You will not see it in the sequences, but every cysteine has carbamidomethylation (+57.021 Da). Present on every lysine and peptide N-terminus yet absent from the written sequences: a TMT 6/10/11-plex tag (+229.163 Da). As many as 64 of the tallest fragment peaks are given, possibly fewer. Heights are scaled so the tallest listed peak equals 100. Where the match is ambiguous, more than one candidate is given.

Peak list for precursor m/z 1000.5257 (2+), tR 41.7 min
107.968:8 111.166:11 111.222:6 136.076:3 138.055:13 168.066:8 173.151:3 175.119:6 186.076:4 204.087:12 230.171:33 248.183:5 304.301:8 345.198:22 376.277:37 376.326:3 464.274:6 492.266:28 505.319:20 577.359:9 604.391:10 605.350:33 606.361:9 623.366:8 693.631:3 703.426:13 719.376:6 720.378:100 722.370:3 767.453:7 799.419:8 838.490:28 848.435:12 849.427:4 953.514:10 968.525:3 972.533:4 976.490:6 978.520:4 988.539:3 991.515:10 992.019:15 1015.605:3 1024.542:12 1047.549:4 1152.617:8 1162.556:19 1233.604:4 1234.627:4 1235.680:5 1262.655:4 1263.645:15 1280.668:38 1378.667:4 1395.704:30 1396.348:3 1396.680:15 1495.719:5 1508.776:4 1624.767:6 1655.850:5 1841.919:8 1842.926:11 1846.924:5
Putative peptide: DFIN[+0.9840]QQADAYVEK, confident
Molecular formula: C84[13C]8H140N18[15N]2O29 | Error: +3.2 ppm | Bond coverage: 12 of 12 | Protein match: Secretogranin-3 (Scg3, P47868) | Organism: Rattus norvegicus | Observed mass: 1999.037 Da | Order taken from the database: none
Fragment matches:
136.08 Y immonium
230.17 intact tag
345.20 b1
376.28 y1
464.27 a2
492.27 b2
505.32 y2
577.36 a3
604.39 y3
605.35 b3
720.38 b4
767.45 y4
838.49 y5
848.44 b5
953.51 y6
976.49 b6
991.52 prec-H2O^2
992.02 prec-NH3^2
1024.54 y7
1047.55 b7
1152.62 y8
1162.56 b8
1233.60 b9
1262.66 y9-H2O
1263.65 y9-NH3
1280.67 y9
1378.67 b10-H2O
1395.70 y10
1396.68 b10
1495.72 b11
1508.78 y11
1624.77 b12
1655.85 y12

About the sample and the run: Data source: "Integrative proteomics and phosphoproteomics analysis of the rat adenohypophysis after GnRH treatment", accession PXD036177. Organism of origin: Rattus norvegicus. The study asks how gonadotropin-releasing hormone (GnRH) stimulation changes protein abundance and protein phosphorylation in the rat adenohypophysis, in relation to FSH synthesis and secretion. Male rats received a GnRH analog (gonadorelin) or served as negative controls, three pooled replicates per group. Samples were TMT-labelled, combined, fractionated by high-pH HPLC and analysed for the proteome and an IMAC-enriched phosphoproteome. Conditions of this sample: material: adenohypophysis; multiplexed conditions: negative control and GnRH (gonadorelin) treated. Protein cleavage by trypsin. The mass spectrometer used was Q Exactive HF, with HCD as the fragmentation method.